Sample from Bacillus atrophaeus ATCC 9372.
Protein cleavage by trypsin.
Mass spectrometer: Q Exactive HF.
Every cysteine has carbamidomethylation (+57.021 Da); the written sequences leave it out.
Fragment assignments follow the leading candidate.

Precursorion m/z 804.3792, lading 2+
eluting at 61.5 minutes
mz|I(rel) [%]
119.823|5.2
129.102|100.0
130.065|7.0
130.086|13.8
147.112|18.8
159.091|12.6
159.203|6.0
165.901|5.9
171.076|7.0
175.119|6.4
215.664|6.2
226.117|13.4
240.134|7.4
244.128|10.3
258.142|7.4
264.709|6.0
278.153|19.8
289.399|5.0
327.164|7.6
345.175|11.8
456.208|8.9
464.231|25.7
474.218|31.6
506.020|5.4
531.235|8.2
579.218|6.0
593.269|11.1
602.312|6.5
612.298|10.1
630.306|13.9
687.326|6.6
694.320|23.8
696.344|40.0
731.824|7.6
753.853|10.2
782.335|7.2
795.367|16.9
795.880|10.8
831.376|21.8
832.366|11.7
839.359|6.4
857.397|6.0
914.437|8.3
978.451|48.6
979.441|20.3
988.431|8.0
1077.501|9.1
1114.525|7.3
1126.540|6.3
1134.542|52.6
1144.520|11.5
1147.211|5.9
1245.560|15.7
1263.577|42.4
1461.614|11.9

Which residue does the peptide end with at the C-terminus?
Lysine, symbol K.

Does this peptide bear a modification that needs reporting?
No reportable modification.

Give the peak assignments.
129.10 y1-18
130.09 y1-17
147.11 y1
159.09 imm(W)
240.13 internal-KE-18
244.13 internal-DK
258.14 internal-KE
278.15 y2
327.16 b3-18
345.18 b3
456.21 b4-18
464.23 y3
474.22 b4
531.24 b5
593.27 y4
602.31 a6
612.30 b6-18
630.31 b6
687.33 y11-18(2+)
694.32 y5
696.34 y11(2+)
753.85 y12(2+)
795.37 precursor-18(2+)
831.38 y6
914.44 b8
978.45 y7
1134.54 y9
1144.52 b10
1245.56 y10-18
1263.58 y10

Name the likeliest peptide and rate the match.
1) TDKEGVFHTEWMK 0.99